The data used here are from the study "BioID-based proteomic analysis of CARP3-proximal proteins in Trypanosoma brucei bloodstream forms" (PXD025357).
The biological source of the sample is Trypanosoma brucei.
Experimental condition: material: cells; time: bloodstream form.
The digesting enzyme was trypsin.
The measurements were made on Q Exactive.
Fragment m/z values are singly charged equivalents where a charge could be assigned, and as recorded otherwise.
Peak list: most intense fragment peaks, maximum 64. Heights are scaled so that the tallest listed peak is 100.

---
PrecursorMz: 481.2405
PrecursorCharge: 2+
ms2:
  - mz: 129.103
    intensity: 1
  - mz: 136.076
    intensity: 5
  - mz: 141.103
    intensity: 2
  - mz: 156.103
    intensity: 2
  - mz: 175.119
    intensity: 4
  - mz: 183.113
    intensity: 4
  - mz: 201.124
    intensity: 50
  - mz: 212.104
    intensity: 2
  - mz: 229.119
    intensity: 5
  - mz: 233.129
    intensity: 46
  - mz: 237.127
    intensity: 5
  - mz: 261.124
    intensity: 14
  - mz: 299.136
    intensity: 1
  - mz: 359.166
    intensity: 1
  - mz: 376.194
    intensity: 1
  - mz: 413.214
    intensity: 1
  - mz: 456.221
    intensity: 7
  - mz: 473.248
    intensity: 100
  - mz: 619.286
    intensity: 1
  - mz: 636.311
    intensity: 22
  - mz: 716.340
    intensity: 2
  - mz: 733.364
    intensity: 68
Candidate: DLPYPNSR
ID confidence: 99%
PTMs: none; Formula: C42H64N12O14; Monoisotopic mass: 960.4665 Da; Precursor error: -0.0 ppm; Intensity explained: 97%; Bonds covered: 5 of 7; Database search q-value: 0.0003; Species: Trypanosoma brucei; Measured neutral mass: 960.466 Da; Residues whose order the peaks leave open: D1-L2, N6-S7
Fragment annotation: 136.076 Y immonium, 175.119 y1, 201.124 a2, 212.104 int. PN, 229.119 b2, 233.129 int. PY-28, 237.127 y4^2, 261.124 int. PY, 299.136 int. PNS, 359.166 y3-17, 376.194 y3, 456.221 y4-17, 473.248 y4, 619.286 y5-17, 636.311 y5, 716.340 y6-17, 733.364 y6